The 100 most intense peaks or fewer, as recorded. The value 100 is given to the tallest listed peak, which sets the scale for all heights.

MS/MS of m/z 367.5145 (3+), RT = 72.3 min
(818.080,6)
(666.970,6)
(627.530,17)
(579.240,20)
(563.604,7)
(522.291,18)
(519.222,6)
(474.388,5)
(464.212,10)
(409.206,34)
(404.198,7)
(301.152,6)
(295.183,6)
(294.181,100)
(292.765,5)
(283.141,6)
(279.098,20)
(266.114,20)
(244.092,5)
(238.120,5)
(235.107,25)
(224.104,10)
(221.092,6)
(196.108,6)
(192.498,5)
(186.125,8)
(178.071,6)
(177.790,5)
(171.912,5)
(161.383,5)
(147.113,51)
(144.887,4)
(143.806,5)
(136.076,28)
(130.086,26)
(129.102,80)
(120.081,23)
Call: no peptide assigned

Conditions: The biological source of the sample is Homo sapiens. MS2 fragmentation method: HCD.